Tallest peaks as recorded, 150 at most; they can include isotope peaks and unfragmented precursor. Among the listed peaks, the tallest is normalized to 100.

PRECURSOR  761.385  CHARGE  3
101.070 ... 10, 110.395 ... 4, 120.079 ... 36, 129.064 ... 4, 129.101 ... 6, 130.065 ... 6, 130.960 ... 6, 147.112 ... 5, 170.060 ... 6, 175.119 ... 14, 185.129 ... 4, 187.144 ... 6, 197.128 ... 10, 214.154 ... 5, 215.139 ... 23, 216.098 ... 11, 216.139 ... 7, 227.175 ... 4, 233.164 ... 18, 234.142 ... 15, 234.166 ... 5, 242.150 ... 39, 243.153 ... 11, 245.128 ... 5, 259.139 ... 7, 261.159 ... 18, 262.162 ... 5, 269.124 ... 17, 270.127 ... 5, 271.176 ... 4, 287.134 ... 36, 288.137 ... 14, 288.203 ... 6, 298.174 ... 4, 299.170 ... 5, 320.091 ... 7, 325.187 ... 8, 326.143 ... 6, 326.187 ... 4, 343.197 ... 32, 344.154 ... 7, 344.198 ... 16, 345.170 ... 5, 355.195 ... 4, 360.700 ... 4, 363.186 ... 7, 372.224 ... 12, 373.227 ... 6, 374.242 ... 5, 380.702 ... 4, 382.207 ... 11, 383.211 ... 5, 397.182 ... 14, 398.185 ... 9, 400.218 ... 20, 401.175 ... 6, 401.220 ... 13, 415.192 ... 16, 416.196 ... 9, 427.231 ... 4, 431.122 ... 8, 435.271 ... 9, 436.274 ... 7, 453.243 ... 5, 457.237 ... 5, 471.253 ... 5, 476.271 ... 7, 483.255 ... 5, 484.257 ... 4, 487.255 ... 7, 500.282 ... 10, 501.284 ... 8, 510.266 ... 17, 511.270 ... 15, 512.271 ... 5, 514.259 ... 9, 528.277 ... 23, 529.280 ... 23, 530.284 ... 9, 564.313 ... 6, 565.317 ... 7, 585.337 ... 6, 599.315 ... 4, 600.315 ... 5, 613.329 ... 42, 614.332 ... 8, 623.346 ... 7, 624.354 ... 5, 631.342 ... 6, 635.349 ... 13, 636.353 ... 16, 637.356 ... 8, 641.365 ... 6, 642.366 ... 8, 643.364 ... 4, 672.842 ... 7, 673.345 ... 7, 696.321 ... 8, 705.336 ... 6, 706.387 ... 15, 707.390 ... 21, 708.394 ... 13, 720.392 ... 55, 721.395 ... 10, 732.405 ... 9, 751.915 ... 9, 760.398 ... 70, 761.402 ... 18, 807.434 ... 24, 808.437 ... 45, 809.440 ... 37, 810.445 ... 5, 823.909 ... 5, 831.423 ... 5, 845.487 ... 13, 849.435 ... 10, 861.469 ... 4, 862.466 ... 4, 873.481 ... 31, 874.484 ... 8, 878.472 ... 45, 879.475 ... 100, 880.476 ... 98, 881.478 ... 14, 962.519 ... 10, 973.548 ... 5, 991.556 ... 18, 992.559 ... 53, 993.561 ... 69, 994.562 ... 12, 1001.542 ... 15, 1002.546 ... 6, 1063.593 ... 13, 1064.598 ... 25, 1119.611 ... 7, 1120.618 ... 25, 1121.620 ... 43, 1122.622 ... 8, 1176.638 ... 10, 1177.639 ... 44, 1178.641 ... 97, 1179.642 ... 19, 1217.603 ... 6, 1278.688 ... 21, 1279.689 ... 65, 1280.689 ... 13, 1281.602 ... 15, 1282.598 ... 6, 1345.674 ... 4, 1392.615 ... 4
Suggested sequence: REDLVFIQN(+0.98)GM(+15.99)LEPFLESK (firm)
Mods: deamidation on N9 and oxidation on M11; Formula: C102H160N24O33S; Calculated monoisotopic mass: 2281.1300 Da; Share of listed intensity explained: 18%; Cleavages seen: 14 of 18; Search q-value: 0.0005; Protein match: Uncharacterized protein (Mp_6g14820, A0AAF6BS44); Species: Marchantia polymorpha; Residues whose order the peaks leave open: R1-D3, N9-M11
Fragment matches: {"147.112": "y1", "234.142": "y2", "363.186": "y3", "476.271": "y4", "623.346": "y5", "720.392": "y6", "360.700": "y6++", "849.435": "y7", "962.519": "y8", "1281.602": "y11", "705.336": "y12++", "401.175": "b3", "514.259": "b4", "613.329": "b5", "380.702": "b6++", "873.481": "b7", "1001.542": "b8", "129.101": "y1-H2O", "831.423": "y7-H2O", "1217.603": "y11-CH4SO", "696.321": "y12-H2O++", "269.124": "b2-NH3", "585.337": "a5", "845.487": "a7", "973.548": "a8", "101.070": "imm Q", "120.079": "imm F", "270.127": "b2-NH3 isotope", "614.332": "b5 isotope", "624.354": "y5 isotope", "721.395": "y6 isotope", "874.484": "b7 isotope", "1002.546": "b8 isotope", "1282.598": "y11 isotope"}

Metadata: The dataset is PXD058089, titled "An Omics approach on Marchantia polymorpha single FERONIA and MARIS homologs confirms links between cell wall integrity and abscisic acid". Source species: Marchantia polymorpha. Sample conditions: run type: fraction series; material: thallus with rhizoids; pooled conditions: Tak-1, Tak-2, Mpfer-1, Mpmri-1; extract: strong cation exchange fractionation; fraction: SCX fraction 8. The proteins had been digested by trypsin. Spectra from Q Exactive Plus, fragmentation method HCD.